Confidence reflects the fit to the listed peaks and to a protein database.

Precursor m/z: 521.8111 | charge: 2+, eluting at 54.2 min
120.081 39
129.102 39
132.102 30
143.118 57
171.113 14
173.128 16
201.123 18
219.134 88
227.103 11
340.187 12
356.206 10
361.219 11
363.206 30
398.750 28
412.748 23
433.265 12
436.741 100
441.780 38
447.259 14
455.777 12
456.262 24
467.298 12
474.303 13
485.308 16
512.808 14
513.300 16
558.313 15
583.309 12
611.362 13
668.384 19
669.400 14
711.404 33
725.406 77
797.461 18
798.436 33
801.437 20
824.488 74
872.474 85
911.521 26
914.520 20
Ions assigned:
y1 +L: 132.102
y2 +S: 219.134
y5 +PEL: 558.313
y7 +KD: 801.437
y8 +L: 914.520
b4: 485.308
b6 +PE: 711.404
b6 2+: 356.206
b7 +L: 824.488
b7 2+: 412.748
b8 +S: 911.521
b8 2+: 456.262
y2-H2O: 201.123
b4-H2O: 467.298
b8-H2O 2+: 447.259
precursor-H2O 2+: 512.808
precursor-NH3 2+: 513.300
int. PEL: 340.187
ID: KLKDPELSL
Confidence: firm
Modifications: none
Chemical formula: C47H83N11O15
Calculated monoisotopic mass: 1041.6070 Da
Precursor error: +0.6 ppm
Backbone bonds with an ion: 6 of 8
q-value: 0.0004
Protein match: Vascular endothelial growth factor receptor 1 (FLT1, P17948)
Protein's organism: Homo sapiens
Neutral mass: 1041.608 Da

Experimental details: The sample was sourced from Homo sapiens. Experimental condition: extract: HLA-I bound peptides (immunoprecipitation). Protease digestion: not performed. Instrument: Orbitrap Fusion Lumos; fragmentation: HCD.